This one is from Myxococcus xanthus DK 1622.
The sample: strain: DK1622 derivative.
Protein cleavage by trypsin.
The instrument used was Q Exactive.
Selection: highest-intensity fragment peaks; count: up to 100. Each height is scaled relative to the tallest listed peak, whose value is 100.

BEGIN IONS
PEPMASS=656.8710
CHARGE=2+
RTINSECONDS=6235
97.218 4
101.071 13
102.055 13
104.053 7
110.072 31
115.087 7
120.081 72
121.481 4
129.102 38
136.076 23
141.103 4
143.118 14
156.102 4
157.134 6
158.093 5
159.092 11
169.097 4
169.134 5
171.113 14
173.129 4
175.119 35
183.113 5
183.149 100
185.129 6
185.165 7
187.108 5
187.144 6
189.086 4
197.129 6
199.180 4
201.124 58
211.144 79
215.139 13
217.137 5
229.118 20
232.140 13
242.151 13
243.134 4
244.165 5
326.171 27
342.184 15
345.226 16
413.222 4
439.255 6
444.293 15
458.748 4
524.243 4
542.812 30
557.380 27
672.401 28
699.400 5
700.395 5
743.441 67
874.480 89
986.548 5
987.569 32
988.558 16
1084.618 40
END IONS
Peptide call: DLPLMADLVIGR (almost certain)
Elemental formula: C58H101N15O17S
Precursor error: +4.1 ppm
Explained intensity: 67%
Protein match: cAMP phosphodiesterases class-II (MXAN_2703, Q1D8V3)
Residues: 61-72
Order not fixed by the main ion series: D1-L2
Identified fragments: 104.053 [imm(M)], 143.118 [internal IG-CO], 158.093 [y1-NH3], 171.113 [internal IG], 175.119 [y1], 183.149 [internal LP-CO], 201.124 [a2], 211.144 [internal LP], 229.118 [b2], 232.140 [y2], 326.171 [b3], 342.184 [internal PLM], 345.226 [y3], 413.222 [internal PLMA], 439.255 [b4], 444.293 [y4], 542.812 [y10(2+)], 557.380 [y5], 672.401 [y6], 743.441 [y7], 874.480 [y8], 987.569 [y9], 1084.618 [y10]